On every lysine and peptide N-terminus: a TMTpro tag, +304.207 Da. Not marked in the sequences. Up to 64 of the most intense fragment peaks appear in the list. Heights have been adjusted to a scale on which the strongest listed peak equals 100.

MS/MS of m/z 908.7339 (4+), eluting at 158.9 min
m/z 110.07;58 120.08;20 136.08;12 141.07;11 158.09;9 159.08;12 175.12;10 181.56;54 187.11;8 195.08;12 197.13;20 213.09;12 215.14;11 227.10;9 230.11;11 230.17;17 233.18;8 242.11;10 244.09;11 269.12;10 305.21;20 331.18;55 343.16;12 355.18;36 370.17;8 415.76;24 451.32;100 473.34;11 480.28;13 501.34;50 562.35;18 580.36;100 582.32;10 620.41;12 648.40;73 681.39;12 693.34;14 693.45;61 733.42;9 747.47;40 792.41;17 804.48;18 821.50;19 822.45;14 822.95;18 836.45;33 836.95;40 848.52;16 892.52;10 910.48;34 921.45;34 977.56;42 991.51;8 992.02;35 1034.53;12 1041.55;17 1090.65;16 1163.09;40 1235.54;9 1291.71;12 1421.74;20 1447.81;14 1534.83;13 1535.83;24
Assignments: 110.07 is immonium H; 120.08 is immonium F; 136.08 is immonium Y; 141.07 is TG-H2O internal; 159.08 is TG internal; 197.13 is IT-H2O internal; 215.14 is IT internal; 230.11 is TQ internal; 244.09 is QD internal; 305.21 is tag ion; 343.16 is VQD internal; 451.32 is y1; 473.34 is a2; 501.34 is b2; 562.35 is y2-H2O; 580.36 is y2; 620.41 is a3; 648.40 is b3; 693.45 is y3; 747.47 is b4; 804.48 is y4-NH3; 821.50 is y4; 836.45 is b12²⁺; 836.95 is b12²⁺ isotope; 848.52 is b5; 977.56 is b6; 991.51 is b14²⁺; 1090.65 is b7; 1291.71 is y9-NH3; 1421.74 is b10; 1534.83 is b11; 1535.83 is b11 isotope
Interpretation: PVFVTEITDDLHFYVQDVETGTQLEK - 0.99
Formula: C153[13C]14H257N33[15N]4O52
Calculated mass: 3630.8954 Da
Explained intensity: 61%
Backbone bonds with an ion: 14 of 25
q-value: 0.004
Protein: Staphylococcal nuclease domain-containing protein 1 (SND1, Q7KZF4)

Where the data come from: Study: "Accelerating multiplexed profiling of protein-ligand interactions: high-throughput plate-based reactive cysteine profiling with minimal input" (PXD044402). Origin (species): Homo sapiens. Digest: trypsin. Instrument: Orbitrap Eclipse, HCD.